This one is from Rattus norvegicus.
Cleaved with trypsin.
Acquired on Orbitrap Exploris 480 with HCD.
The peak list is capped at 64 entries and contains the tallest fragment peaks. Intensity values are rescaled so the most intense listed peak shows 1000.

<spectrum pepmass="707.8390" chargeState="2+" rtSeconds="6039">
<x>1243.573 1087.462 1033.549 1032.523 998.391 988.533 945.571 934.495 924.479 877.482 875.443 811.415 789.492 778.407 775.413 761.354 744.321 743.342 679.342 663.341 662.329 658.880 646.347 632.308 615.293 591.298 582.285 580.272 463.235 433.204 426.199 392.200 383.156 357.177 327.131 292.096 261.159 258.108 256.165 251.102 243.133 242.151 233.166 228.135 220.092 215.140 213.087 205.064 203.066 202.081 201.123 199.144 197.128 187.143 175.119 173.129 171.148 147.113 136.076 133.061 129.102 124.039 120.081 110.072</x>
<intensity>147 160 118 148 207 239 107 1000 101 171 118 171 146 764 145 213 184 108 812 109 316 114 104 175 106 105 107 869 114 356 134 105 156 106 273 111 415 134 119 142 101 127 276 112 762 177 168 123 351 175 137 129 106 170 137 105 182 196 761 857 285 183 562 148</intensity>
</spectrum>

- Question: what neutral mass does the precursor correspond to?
  1413.663 Da, obtained as 2 × (m/z − 1.00728).

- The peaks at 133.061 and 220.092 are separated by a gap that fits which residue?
  The separation is 87.031, consistent with serine (S) at residue mass 87.032.

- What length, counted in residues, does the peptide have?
  Number of residues: 12.

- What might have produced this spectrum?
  {"LFMAQALQEYSN": "firm"}

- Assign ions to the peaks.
  * 120.08 = Imm-F
* 133.06 = y1+
* 136.08 = Imm-Y
* 202.08 = y2-H2O+
* 203.07 = y2-NH3+
* 220.09 = y2+
* 233.17 = a2+
* 261.16 = b2+
* 383.16 = y3+
* 392.20 = b3+
* 463.24 = b4+
* 591.30 = b5+
* 662.33 = b6+
* 775.41 = b7+
* 1032.52 = b9+
Further peaks fit a co-eluting peptide: GM[Oxidation]SLNLEPDNVGVVVFGNDK/3 at m/z 707.35, with y1+ 147.11, b2+ 205.06, b3+ 292.10, y4+ 433.20, y5+ 580.27, b6+ 632.31, y6+ 679.34, b7+ 761.35, y7+ 778.41, y8+ 877.48, y9+ 934.50